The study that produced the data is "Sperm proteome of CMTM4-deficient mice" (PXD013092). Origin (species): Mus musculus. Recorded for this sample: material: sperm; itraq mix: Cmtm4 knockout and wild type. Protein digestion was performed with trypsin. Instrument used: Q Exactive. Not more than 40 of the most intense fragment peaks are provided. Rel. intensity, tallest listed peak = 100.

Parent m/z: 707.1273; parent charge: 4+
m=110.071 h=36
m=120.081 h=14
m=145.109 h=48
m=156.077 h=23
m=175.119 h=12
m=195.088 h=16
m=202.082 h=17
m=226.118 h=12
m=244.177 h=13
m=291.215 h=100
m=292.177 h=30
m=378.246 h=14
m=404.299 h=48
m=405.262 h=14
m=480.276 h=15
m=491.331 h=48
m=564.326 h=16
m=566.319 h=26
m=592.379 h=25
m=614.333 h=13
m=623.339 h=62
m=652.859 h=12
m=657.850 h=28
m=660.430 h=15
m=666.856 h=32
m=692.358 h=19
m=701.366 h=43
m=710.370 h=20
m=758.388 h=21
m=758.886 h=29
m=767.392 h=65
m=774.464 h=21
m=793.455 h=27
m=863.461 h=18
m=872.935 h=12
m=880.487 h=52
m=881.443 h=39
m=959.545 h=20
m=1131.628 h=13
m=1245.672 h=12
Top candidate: (itraq4)-VLFRPSDATNSSNLDALSSNTSLK(itraq4) (confidence 99%)
PTMs: an iTRAQ 4-plex tag on the N-terminus and an iTRAQ 4-plex tag on K24
Monoisotopic mass: 2824.4810 Da
Source protein: ER membrane protein complex subunit 5 (Mmgt1, Q8K273)
Protein's organism: Mus musculus
Observed mass: 2824.480 Da
Residues whose order the peaks leave open: L2-R4, P5-D7, A8-T9, L14-D15, A16-L17, S19-N20
Fragment ions:
immonium F	120.081
intact tag	145.109
internal NS	202.082
b1	244.177
y1	291.215
y2	404.299
b7^2	480.276
y3	491.331
b9^2	566.319
y4	592.379
b10-H2O^2	614.333
b10^2	623.339
b11-H2O^2	657.850
b4	660.430
b11^2	666.856
b12-H2O^2	701.366
b12^2	710.370
b13-H2O^2	758.388
b13-NH3^2	758.886
b13^2	767.392
y6	793.455
y7-NH3	863.461
b15-NH3^2	872.935
y7	880.487
b15^2	881.443
b7	959.545
b9	1131.628
b10	1245.672